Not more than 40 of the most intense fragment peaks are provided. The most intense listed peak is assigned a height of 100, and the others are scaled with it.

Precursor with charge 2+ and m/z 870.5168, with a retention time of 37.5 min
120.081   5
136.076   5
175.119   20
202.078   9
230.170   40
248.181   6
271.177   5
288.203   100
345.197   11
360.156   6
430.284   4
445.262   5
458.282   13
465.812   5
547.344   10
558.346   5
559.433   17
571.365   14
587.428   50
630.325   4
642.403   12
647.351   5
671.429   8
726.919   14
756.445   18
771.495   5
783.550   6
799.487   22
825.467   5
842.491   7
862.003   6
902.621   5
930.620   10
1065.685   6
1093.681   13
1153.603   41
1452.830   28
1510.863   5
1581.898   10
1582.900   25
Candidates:
1. [TMT6plex]-K[TMT6plex]PVFYPFDLR: very high, 99%
Monoisotopic mass: 1739.0176 Da
Intensity explained: 68%
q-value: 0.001
Protein match: UDP-glucose 4-epimerase (galE, A0A411DM85)
Protein positions: 51-60
Neutral mass: 1739.019 Da
Peak labels: [(288.20, "y2"), (587.43, "b1"), (1153.60, "y9"), (230.17, "tag ion"), (1452.83, "b8"), (175.12, "y1"), (559.43, "a1"), (726.92, "b8 2+"), (1093.68, "b5"), (930.62, "b4"), (547.34, "b5 2+"), (783.55, "b3"), (862.00, "p-NH3 2+"), (1065.69, "a5"), (360.16, "internal-PFD"), (271.18, "y2-NH3"), (136.08, "Y immonium"), (120.08, "F immonium"), (902.62, "a4"), (647.35, "y5"), (630.33, "y5-NH3")]

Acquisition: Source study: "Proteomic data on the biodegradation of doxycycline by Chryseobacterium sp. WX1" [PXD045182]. Species sampled: Chryseobacterium sp. P567. Experimental condition: strain: WX1; material: cells; time: 24 h; medium: doxycycline degradation medium. Cleaved with trypsin. Precursors were fragmented using HCD; instrument: Orbitrap Exploris 480.